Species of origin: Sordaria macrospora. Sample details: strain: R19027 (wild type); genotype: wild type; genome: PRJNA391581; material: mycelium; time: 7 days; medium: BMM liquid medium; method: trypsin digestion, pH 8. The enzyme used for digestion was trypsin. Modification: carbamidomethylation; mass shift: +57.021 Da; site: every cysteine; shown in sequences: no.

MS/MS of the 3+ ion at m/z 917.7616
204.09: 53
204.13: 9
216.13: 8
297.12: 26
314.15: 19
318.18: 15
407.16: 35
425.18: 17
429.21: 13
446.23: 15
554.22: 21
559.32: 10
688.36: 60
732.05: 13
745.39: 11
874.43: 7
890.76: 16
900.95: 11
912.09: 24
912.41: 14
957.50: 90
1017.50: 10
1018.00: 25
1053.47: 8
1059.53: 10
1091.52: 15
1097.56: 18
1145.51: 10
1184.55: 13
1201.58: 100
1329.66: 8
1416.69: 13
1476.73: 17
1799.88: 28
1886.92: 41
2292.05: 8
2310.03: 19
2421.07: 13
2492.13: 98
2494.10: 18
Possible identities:
  QGQQEM[Oxidation]FSGPTQSKPTEEWIQNGK | 99%
Modified residues: oxidation on M6; Chemical formula: C117H179N33O42S; Theoretical neutral mass: 2750.2606 Da; Bond coverage: 14 of 23; Organism: Sordaria macrospora
Fragment assignments:
204.13,y_2
318.18,y_3
446.23,y_4
559.32,y_5
745.39,y_6
874.43,y_7
1201.58,y_10
1329.66,y_11
1416.69,y_12
1799.88,y_16
1886.92,y_17
1017.50,y_18 2+
2310.03,y_20
314.15,b_3
429.21,y_4-NH3
1184.55,y_10-NH3
2292.05,y_20-H2O
2421.07,y_21-NH3
297.12,b_3-NH3
425.18,b_4-NH3
554.22,b_5-NH3
912.09,precursor-NH3 3+
216.13,int. SK